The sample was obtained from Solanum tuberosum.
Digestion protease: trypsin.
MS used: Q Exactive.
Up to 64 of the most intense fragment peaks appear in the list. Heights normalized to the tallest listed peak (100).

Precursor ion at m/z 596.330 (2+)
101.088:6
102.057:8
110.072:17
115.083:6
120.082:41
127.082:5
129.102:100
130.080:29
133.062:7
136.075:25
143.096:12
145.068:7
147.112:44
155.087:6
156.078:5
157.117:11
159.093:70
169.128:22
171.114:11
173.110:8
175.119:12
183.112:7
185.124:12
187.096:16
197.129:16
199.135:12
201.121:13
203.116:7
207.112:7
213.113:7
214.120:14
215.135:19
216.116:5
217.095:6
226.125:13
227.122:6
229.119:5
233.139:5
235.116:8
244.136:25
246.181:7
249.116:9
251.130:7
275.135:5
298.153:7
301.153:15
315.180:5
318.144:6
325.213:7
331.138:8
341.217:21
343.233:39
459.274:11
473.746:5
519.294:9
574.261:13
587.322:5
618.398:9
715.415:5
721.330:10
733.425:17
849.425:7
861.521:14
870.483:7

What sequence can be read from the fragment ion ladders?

The neutral mass calculated from the precursor m/z 596.330 and charge 2+ is 1190.645 Da.

y series, C-terminal end first, starting from the mass of water plus a proton (19.018):
y1 147.112: +128.094 = K
y2 246.181: +99.069 = V
y3 343.233: +97.052 = P
y5 618.398: +275.165 = a mass that would fit F + K
y6 733.425: +115.027 = D
y7 861.521: +128.096 = K
Mass difference, last y ion to MH+: 330.13 = a gap of unknown composition

b fragments, read from the N-terminus, starting with one proton (1.007):
b 331.138: +330.131 = a gap of unknown composition
b 574.261: +243.123 = a mass that would fit D + K, or R + S
b 721.330: +147.069 = F
b 849.425: +128.095 = K
Taking water and the last b ion from MH+ leaves 324.22 = a gap of unknown composition

What the steps support is (330.131 Da)KDFKPVK; they leave the rest open.

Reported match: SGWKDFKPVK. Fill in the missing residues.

330.131: SGW, 330.133 by calculation
Total: 1190.645 Da calculated, 1190.645 Da from the precursor.

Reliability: 0.99
Labelled peaks: 120.082 = imm. F; 129.102 = y1-H2O; 147.112 = y1; 159.093 = imm. W; 246.181 = y2; 331.138 = b3; 343.233 = y3; 473.746 = b8²⁺; 519.294 = int(KDFK); 574.261 = b5; 587.322 = parent-H2O²⁺; 618.398 = y5; 715.415 = y6-H2O; 721.330 = b6; 733.425 = y6; 849.425 = b7; 861.521 = y7